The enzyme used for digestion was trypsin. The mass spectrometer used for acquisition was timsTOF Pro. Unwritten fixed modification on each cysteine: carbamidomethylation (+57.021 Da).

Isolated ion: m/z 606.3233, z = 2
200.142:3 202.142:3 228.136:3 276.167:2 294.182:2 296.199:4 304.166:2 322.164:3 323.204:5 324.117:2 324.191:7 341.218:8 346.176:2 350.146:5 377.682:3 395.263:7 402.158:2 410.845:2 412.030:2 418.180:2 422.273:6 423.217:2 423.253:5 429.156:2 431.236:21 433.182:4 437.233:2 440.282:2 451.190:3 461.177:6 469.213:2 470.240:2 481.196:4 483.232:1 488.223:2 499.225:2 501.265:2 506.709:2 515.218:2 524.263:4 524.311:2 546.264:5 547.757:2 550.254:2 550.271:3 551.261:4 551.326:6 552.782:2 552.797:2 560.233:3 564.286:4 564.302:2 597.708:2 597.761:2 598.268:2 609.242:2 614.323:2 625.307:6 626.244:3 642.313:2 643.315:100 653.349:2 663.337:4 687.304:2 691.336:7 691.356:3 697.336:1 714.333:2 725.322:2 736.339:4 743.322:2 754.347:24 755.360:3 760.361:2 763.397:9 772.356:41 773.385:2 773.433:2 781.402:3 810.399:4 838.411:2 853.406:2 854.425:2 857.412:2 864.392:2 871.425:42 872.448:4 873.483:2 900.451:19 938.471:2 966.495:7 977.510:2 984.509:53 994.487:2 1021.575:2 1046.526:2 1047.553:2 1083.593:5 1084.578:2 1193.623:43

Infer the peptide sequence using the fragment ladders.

With m/z 606.3233 and charge 2+, the precursor has a neutral mass of 1210.632 Da.

We read the y series from the C-terminus, starting from water plus a proton (19.018):
y2 294.182: +275.164 = tentatively F + K, order unknown
y3 431.236: +137.054 = H
y4 546.264: +115.028 = D
y5 643.315: +97.051 = P
y6 772.356: +129.041 = E
y7 871.425: +99.069 = V
y8 984.509: +113.084 = L/I
y9 1083.593: +99.084 = V
Step from the last y ion to MH+: 128.05 = Q

b ions read from the N-terminal end; the starting point is a proton (1.007):
b2 228.136: +227.129 = tentatively A + R, or L/I + N, or Q + V, order unknown
b3 341.218: +113.082 = L/I
b4 440.282: +99.064 = V
b 781.402: +341.120 = unidentified residues
What remains between the final b ion and the whole peptide (MH+, less water)? 412.23 = unidentified residues

What the steps support is QVLVEPDH[275.164]; they leave the rest open. Leu and Ile weigh the same, so both are written L.

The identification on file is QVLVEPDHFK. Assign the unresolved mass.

FK weighs 275.163, for the gap of 275.164.
Peptide mass: 1210.635 Da (calculated).

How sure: confident
Identified fragments: [(200.14, "a2"), (228.14, "b2"), (276.17, "y2-H2O"), (294.18, "y2"), (322.16, "y5^2"), (323.20, "b3-H2O"), (324.19, "b3-NH3"), (341.22, "b3"), (350.15, "int(PDH)"), (377.68, "y6-H2O^2"), (422.27, "b4-H2O"), (423.25, "b4-NH3"), (431.24, "y3"), (440.28, "b4"), (524.26, "b9-H2O^2"), (546.26, "y4"), (551.33, "b5-H2O"), (625.31, "y5-H2O"), (643.32, "y5"), (754.35, "y6-H2O"), (763.40, "b7-H2O"), (772.36, "y6"), (781.40, "b7"), (853.41, "y7-H2O"), (871.43, "y7"), (900.45, "b8-H2O"), (966.50, "y8-H2O"), (984.51, "y8"), (1083.59, "y9")]